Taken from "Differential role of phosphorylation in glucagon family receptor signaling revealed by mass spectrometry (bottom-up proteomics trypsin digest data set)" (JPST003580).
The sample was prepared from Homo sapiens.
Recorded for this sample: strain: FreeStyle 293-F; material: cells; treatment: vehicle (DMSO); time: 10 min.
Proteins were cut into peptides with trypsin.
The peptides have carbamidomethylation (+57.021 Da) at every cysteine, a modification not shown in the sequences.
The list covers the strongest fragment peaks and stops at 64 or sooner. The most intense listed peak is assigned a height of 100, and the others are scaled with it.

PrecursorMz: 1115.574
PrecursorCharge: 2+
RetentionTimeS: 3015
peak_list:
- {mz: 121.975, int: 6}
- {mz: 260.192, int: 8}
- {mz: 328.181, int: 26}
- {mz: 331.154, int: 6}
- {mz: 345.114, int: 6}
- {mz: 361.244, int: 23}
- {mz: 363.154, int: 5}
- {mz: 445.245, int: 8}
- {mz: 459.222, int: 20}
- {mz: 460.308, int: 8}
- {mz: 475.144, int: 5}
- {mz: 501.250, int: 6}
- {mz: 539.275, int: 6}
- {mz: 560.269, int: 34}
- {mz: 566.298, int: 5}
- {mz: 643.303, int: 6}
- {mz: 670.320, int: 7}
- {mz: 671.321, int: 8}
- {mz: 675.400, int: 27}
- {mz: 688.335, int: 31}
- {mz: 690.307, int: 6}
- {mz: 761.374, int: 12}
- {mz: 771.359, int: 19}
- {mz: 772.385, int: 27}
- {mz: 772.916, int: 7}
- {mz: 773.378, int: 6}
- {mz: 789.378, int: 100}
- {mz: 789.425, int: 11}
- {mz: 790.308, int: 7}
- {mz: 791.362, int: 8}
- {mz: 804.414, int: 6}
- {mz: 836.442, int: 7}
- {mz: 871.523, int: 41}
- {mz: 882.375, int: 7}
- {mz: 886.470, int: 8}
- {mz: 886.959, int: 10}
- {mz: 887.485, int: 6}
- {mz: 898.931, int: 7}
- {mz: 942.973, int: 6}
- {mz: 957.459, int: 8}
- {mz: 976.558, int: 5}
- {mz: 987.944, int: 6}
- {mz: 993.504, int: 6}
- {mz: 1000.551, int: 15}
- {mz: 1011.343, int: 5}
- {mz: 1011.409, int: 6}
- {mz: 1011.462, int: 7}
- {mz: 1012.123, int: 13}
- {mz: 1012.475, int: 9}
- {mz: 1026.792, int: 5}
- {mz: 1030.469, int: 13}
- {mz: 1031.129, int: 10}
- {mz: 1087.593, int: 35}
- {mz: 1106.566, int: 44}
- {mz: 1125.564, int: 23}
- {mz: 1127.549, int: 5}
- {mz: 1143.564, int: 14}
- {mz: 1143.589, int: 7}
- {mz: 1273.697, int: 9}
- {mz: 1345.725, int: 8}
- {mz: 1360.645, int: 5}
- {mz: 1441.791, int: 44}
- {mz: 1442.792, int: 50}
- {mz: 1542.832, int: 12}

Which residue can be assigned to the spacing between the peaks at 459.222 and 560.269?
Gap of 101.047 observed, consistent with residue mass 101.048 for threonine (T).

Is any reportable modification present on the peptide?
Nope.

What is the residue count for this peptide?
It contains 22 residues.

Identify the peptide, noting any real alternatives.
DIVMTQTPASVSEPVGGTVTIK
Estimated probability: 0.99

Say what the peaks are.
y2 (260.19); y3 (361.24); y4 (460.31); y7 (675.40); y9 (871.52); y10 (1000.55); y11 (1087.59); y13 (1273.70); y15 (1441.79); y16 (1542.83); y18(2+) (886.47); b3 (328.18); b4 (459.22); b5 (560.27); b6 (688.34); b7 (789.38); b9 (957.46); b11 (1143.56); y19-H2O(2+) (942.97); b6-H2O (670.32); b7-H2O (771.36); b11-H2O (1125.56); precursor-H2O(2+) (1106.57); internal IVMT (445.25); y15 isotope (1442.79)